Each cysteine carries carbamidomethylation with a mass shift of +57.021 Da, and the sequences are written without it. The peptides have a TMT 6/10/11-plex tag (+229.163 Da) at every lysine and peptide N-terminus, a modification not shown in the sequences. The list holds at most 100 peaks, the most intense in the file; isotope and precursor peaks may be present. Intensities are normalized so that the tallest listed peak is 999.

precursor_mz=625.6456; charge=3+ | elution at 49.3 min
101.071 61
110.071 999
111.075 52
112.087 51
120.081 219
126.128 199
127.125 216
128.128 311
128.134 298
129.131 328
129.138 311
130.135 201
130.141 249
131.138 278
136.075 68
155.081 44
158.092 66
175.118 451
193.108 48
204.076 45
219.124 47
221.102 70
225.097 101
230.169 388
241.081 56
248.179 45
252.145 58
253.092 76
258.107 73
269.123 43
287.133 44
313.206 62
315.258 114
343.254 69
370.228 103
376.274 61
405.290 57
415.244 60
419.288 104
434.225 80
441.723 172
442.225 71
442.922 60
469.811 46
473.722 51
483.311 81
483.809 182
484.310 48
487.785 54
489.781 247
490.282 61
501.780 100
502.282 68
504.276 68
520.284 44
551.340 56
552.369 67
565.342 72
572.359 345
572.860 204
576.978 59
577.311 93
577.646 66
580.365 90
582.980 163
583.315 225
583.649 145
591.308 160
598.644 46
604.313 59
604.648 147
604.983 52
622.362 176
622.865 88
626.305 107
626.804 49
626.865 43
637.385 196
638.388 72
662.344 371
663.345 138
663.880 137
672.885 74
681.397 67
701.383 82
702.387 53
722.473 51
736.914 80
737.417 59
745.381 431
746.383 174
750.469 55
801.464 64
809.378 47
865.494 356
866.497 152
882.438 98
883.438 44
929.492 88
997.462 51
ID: M(+15.99)GPLGLDHM(+15.99)ASSIER (almost certain, 99%)
Modified residues: oxidation on M1 and oxidation on M9; Theoretical neutral mass: 1873.9229 Da; Precursor mass error: -4.2 ppm; Bond coverage: 8 of 14; Source protein: Heterogeneous nuclear ribonucleoprotein M (Hnrnpm, Q9D0E1); Location: 456-470
Assignments: 110.071 -> Imm-H; 111.075 -> Imm-H isotope; 112.087 -> Imm-R-NH3; 126.128 -> tag reporter; 127.125 -> tag reporter; 128.128 -> tag reporter; 128.134 -> tag reporter; 129.131 -> tag reporter; 129.138 -> tag reporter; 130.135 -> tag reporter; 130.141 -> tag reporter; 131.138 -> tag reporter; 158.092 -> y1-NH3; 175.118 -> y1; 230.169 -> whole tag; 287.133 -> y2-NH3; 370.228 -> b2-CH4SO; 434.225 -> b2; 441.723 -> y8-CH4SO^2; 442.225 -> y8-CH4SO^2 isotope; 473.722 -> y8^2; 504.276 -> y4; 580.365 -> b4-CH4SO; 591.308 -> y5; 604.313 -> prec-CH4SO^3; 637.385 -> b5-CH4SO; 638.388 -> b5-CH4SO isotope; 662.344 -> y6; 663.345 -> y6 isotope; 701.383 -> b5; 702.387 -> b5 isotope; 745.381 -> y7-CH4SO; 746.383 -> y7-CH4SO isotope; 750.469 -> b6-CH4SO; 809.378 -> y7; 865.494 -> b7-CH4SO; 866.497 -> b7-CH4SO isotope; 882.438 -> y8-CH4SO; 883.438 -> y8-CH4SO isotope; 929.492 -> b7; 997.462 -> y9-CH4SO

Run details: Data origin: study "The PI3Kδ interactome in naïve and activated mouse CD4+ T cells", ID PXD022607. Species sampled: Mus musculus. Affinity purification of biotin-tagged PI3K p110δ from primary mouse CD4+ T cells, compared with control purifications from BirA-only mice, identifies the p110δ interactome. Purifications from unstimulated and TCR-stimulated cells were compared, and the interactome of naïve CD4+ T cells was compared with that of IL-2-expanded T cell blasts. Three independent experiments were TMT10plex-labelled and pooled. The sample: material: CD4+ T cell blasts; extract: streptavidin affinity purification; mixed: p110δ-AviTag vs control pull-down, unstimulated vs TCR-stimulated. Protease: trypsin. Spectra were recorded on Q Exactive Plus using HCD fragmentation.